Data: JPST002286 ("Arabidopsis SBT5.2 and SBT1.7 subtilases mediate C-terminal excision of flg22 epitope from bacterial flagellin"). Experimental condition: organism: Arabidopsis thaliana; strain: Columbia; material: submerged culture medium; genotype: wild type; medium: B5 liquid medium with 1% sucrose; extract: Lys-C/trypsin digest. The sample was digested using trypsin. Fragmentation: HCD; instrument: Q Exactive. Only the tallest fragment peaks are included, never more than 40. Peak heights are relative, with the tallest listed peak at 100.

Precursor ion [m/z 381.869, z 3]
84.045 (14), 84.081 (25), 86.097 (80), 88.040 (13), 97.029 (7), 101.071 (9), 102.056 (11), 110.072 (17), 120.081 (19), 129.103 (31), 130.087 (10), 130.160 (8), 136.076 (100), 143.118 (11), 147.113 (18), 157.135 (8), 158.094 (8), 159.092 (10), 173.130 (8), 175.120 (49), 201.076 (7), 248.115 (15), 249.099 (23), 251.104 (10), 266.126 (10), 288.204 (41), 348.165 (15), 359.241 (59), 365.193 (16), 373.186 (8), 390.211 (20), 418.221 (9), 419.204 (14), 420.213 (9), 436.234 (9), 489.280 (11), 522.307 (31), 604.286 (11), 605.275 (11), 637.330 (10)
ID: QHVAADYALR
Chance of being right: 99%
Mods: none; Matched intensity: 73%; Neutral mass: 1142.585 Da; Stretches of unproven order: Q1-H2
Peak annotations:
84.045	Q-NH3 immonium
86.097	L/I immonium
88.040	D immonium
101.071	a1
110.072	H immonium
136.076	Y immonium
158.094	y1-NH3
175.120	y1
248.115	b2-H2O
249.099	b2-NH3
266.126	b2
288.204	y2
348.165	b3-NH3
359.241	y3
365.193	b3
390.211	y7^2
418.221	b4-H2O
419.204	b4-NH3
436.234	b4
522.307	y4
604.286	b6-H2O
605.275	b6-NH3
637.330	y5